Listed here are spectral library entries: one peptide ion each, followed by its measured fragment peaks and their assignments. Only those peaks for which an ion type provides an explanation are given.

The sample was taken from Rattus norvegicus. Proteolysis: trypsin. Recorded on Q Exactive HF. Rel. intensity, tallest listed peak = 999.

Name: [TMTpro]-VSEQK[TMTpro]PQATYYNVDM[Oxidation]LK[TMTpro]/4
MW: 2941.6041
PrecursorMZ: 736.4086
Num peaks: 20
136.076 232 imm(Y)
305.215 136 intact tag
404.284 82 b1
451.320 555 y1
564.404 235 y2
647.443 100 y3-CH4SO
711.441 90 y3
762.469 156 y4-CH4SO
826.467 186 y4
1152.725 98 a5
1180.719 999 b5
1405.830 129 b7
1476.869 251 b8
1559.906 207 b9-H2O
1577.917 281 b9
1712.987 83 a10
1722.968 88 b10-H2O
1740.980 209 b10
1904.043 104 b11
2018.085 213 b12
Reliability: 99%

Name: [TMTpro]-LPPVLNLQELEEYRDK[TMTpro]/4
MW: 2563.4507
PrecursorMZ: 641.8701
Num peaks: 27
200.139 50 internal LN-CO
228.134 85 internal LN
305.215 54 intact tag
390.304 71 a1
418.298 999 b1
451.320 44 y1
515.351 362 b2
521.309 44 internal PPVLN
612.404 127 b3
683.478 57 a4
711.473 529 b4
824.556 107 b5
885.511 78 y4
938.599 68 b6
1014.554 68 y5
1051.684 41 b7
1143.596 90 y6
1256.681 198 y7
1367.712 47 y8-H2O
1385.724 303 y8
1496.758 157 y9-NH3
1513.782 424 y9
1626.866 197 y10
1723.883 85 y11-NH3
1740.908 275 y11
1836.966 80 y12-NH3
1853.992 116 y12
Reliability: 99%

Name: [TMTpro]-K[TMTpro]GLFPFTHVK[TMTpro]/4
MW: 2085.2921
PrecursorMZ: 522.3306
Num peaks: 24
110.071 658 imm(H)
120.081 119 imm(F)
209.140 54 internal HV-CO
217.134 45 internal FP-CO
237.135 34 internal HV
239.114 42 internal TH
245.128 36 internal FP
305.215 57 intact tag
451.320 539 y1
550.389 420 y2
576.377 44 b5++
687.447 299 y3
788.495 114 y4
794.538 56 b2
879.627 86 a3
907.622 340 b3
1026.696 145 a4
1032.617 131 y6
1054.691 999 b4
1270.818 153 a6
1298.813 325 b6
1371.865 57 a7
1381.852 196 b7-H2O
1399.860 278 b7
Reliability: 99%